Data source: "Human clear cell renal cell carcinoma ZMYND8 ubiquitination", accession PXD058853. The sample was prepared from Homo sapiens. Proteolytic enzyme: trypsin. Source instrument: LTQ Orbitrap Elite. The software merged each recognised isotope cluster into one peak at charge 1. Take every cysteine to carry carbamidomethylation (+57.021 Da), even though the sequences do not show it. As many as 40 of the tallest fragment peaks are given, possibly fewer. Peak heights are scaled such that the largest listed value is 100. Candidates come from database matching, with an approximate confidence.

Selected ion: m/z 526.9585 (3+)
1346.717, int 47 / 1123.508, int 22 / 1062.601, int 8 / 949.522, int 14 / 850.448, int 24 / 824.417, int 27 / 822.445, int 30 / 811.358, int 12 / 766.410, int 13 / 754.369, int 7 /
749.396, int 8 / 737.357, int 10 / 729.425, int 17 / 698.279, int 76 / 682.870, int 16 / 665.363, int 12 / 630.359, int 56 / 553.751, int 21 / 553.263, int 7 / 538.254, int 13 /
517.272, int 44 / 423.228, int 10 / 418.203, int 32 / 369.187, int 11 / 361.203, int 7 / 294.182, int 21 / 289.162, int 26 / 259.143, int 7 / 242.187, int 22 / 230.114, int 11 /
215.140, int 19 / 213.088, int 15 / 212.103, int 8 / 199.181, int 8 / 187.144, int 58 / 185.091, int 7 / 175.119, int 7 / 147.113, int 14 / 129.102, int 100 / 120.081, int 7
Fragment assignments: 175.119 is y1, 187.144 is a2, 215.140 is b2, 259.143 is y5^2, 289.162 is y3, 369.187 is b6^2, 418.203 is y4, 517.272 is y5, 630.359 is y6, 665.363 is b12-H2O^2, 682.870 is y12^2, 729.425 is y7, 737.357 is b6, 822.445 is a7, 850.448 is b7, 949.522 is b8, 1062.601 is b9, 1346.717 is y12-H2O
Top candidate: TLQEHQIVLVEGGR
Reliability: 99%
PTMs: none; Molecular formula: C68H115N21O22; Theoretical neutral mass: 1577.8526 Da; Mass error: +0.7 ppm; Explained intensity: 50%; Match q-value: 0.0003; Cleavage: one end was not made by the enzyme; Stretches of unproven order: T1-L2, Q3-Q6